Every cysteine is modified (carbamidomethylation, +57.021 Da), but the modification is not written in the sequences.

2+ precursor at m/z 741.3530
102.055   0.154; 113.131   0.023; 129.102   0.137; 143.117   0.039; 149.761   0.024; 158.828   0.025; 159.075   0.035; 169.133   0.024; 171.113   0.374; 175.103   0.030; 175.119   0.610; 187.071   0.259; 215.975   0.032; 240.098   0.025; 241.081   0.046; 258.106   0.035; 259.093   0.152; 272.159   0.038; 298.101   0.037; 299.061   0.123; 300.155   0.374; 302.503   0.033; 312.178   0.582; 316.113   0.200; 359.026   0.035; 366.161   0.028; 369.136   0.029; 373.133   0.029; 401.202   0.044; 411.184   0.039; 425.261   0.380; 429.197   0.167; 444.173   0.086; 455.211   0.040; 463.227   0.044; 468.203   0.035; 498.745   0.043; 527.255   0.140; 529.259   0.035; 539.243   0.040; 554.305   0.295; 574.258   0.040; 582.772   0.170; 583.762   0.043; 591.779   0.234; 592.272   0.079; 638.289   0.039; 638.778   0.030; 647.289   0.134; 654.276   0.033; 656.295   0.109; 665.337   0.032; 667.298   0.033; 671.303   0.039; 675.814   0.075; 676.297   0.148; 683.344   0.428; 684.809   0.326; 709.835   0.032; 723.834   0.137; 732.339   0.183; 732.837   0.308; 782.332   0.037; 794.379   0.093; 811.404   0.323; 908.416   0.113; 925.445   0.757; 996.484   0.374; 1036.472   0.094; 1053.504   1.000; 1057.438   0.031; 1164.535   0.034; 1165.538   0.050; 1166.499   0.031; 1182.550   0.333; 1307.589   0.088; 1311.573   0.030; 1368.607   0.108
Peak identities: {"175.12": "y1", "312.18": "y2", "425.26": "y3", "554.31": "y4", "683.34": "y5", "811.40": "y6", "925.45": "y7", "463.23": "y7²⁺", "996.48": "y8", "498.75": "y8²⁺", "1053.50": "y9", "527.26": "y9²⁺", "1182.55": "y10", "591.78": "y10²⁺", "656.30": "y11²⁺", "1368.61": "y12", "684.81": "y12²⁺", "171.11": "b2", "300.16": "b3", "429.20": "b4", "671.30": "b7", "1057.44": "b10", "1307.59": "b12", "665.34": "y5-H2O", "794.38": "y6-NH3", "908.42": "y7-NH3", "1036.47": "y9-NH3", "1164.54": "y10-H2O", "582.77": "y10-H2O²⁺", "647.29": "y11-H2O²⁺", "676.30": "y12-NH3²⁺", "411.18": "b4-H2O", "468.20": "b5-H2O", "539.24": "b6-H2O", "654.28": "b7-NH3", "782.33": "b8-NH3", "143.12": "a2", "272.16": "a3", "401.20": "a4", "732.34": "prec-H2O²⁺", "732.84": "prec-NH3²⁺", "159.08": "internal GE-CO", "187.07": "internal GE", "240.10": "internal QE-H2O", "241.08": "internal EE-H2O", "258.11": "internal QE", "259.09": "internal EE", "298.10": "internal GEE-H2O", "316.11": "internal GEE", "373.13": "internal GEEG", "102.06": "Imm-E"}
Possible peptides:
1) LGEEGANQEEIHR	99%
Molecular formula: C60H96N20O24
Intensity explained: 88%
Cleavages seen: 12 of 12
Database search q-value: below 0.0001
Protein match: Glutamate decarboxylase (A0A7M7G2G6)
Protein positions: 93-105
Taxon: Nasonia vitripennis

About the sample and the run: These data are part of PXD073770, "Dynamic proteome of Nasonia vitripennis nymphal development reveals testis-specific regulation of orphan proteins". organism=Nasonia vitripennis. Tissues crushed in liquid nitrogen, lysed in PBS with 0.1% SDS and protease inhibitors; 15 µg short-run SDS-PAGE, single band in-gel reduced, alkylated, trypsin-digested; label-free nanoLC-MS/MS on Q Exactive HF. Proteins were digested with trypsin. The instrument was Q Exactive HF.